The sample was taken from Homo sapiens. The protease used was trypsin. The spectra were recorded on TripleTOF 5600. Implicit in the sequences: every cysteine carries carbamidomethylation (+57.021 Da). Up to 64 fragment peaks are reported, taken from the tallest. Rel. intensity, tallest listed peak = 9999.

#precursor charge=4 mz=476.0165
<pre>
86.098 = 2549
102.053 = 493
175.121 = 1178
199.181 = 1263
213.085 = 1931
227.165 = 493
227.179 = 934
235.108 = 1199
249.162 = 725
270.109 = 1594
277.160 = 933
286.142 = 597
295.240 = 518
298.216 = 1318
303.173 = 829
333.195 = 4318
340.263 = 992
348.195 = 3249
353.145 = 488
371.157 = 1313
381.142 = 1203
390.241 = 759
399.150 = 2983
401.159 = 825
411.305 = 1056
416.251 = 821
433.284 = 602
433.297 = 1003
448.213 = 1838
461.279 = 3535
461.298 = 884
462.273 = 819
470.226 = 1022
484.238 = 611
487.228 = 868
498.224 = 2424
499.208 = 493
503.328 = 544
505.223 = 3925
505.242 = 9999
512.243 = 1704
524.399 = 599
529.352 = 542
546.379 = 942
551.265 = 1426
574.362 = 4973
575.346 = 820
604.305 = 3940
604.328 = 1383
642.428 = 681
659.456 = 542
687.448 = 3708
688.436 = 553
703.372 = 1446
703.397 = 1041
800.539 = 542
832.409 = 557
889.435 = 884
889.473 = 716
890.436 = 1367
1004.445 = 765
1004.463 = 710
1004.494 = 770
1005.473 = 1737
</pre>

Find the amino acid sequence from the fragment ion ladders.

Since the precursor at m/z 476.0165 has charge 4+, its neutral mass is 1900.037 Da.

y ions read from the C-terminal end; the starting point is water plus a proton (19.018):
y1 175.121: +156.103 = R
y3 333.195: +158.074 = a gap consistent with A + S, or G + T
y4 448.213: +115.018 = D
y5 505.242: +57.029 = G
y6 604.305: +99.063 = V
y7 703.372: +99.067 = V
y8 832.409: +129.037 = E
y9 889.435: +57.026 = G
y10 1004.463: +115.028 = D
Going from the last y ion to the whole peptide (MH+): 896.58 = an open gap

In the b series, reading runs from the N-terminus and begins at a proton (1.007):
b2 227.179: +226.172 = a mass that would fit L/I + L/I
b3 340.263: +113.084 = L/I
b4 503.328: +163.065 = Y
b5 574.362: +71.034 = A
b6 687.448: +113.086 = L/I
b7 800.539: +113.091 = L/I

Given the precursor mass, the b ion at 800.539 and the y ion at 1004.463 break bonds that are 97.05 apart: P

The steps fix <gap 226.172>LYALLPDGEVVGD<gap 158.074>R, where a mass stands for residues that they leave open. Each L may be isoleucine.

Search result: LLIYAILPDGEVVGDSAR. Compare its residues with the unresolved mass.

226.172: LL, 226.168 by calculation
158.074: SA, 158.069 by calculation
The peptide's calculated mass is 1900.031 Da.

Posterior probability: 99%
Labelled peaks: 505.24 [y5], 574.36 [b5], 333.20 [y3], 604.31 [y6], 687.45 [b6], 461.28 [internal-LIYA], 348.20 [internal-IYA], 86.10 [immonium L/I], 498.22 [internal-PDGEV], 448.21 [y4], 270.11 [internal-PDG], 703.37 [y7], 551.27 [y11++], 298.22 [internal-AIL], 199.18 [a2], 235.11 [internal-YA], 175.12 [y1], 340.26 [b3], 227.18 [b2], 889.44 [y9], 487.23 [y5-H2O], 390.24 [internal-LIY], 1004.46 [y10], 286.14 [internal-GEV], 832.41 [y8], 503.33 [b4], 659.46 [a6], 800.54 [b7]